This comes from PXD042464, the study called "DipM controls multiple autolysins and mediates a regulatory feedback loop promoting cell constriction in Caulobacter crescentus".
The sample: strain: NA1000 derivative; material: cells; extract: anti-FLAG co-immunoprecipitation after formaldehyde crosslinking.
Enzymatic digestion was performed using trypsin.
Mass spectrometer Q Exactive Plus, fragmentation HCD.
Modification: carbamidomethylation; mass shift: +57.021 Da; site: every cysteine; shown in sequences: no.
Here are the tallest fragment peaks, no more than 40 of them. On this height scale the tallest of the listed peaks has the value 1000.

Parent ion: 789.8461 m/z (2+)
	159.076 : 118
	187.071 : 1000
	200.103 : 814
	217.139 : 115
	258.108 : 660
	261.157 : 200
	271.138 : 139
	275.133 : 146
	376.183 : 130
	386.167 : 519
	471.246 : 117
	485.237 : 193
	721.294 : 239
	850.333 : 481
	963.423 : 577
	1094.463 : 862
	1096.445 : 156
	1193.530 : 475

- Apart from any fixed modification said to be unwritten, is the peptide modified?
  Modifications to report: none.

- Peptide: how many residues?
  The peptide has 15 residues.

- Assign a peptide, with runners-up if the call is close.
  DAAQVMLECNADGGK - very strong

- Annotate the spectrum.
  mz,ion
261.157,y3
376.183,y4
721.294,y7
850.333,y8
963.423,y9
1094.463,y10
1193.530,y11
187.071,b2
258.108,b3
386.167,b4
485.237,b5
159.076,a2
200.103,AQ internal
271.138,AAQ internal

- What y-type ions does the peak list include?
  y3, y4, y7, y8, y9, y10 and y11.

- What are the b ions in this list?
  b2, b3, b4 and b5.